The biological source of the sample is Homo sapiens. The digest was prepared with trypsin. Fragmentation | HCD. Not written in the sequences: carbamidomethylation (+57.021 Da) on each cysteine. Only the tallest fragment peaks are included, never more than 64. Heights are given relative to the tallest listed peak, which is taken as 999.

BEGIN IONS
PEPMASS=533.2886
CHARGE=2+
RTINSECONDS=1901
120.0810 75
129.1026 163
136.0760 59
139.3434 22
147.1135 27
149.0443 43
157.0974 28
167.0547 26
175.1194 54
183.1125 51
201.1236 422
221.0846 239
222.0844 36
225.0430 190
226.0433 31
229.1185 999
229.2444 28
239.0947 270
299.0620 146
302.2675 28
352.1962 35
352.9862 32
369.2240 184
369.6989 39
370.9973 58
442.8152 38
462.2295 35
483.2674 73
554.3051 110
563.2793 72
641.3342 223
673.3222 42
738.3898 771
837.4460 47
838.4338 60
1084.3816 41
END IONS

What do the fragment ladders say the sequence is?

Neutral mass 1064.563 Da (precursor m/z 533.2886, 2+).

y ladder (C-terminus first), start = water + proton (19.018):
y1 175.1194: +156.1016 = R
y3 369.2240: +194.1046 = tentatively P + P
y4 483.2674: +114.0434 = N
y5 554.3051: +71.0377 = A
y6 641.3342: +87.0291 = S
y7 738.3898: +97.0556 = P
Difference between MH+ and the last y ion: 327.18 = an unread stretch

Combined: (327.18 Da)PSAN(194.1046 Da)R. These steps give only the mass of each gap.

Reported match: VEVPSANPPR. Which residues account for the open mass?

VEV weighs 327.179, for the gap of 327.18.
PP weighs 194.106, for the gap of 194.1046.
Peptide mass: 1064.561 Da (calculated).

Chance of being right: 0.99
Peak identities: [(175.12, "y1"), (369.22, "y3"), (483.27, "y4"), (554.31, "y5"), (641.33, "y6"), (738.39, "y7"), (369.70, "y7++"), (229.12, "b2"), (352.20, "y3-NH3"), (201.12, "a2")]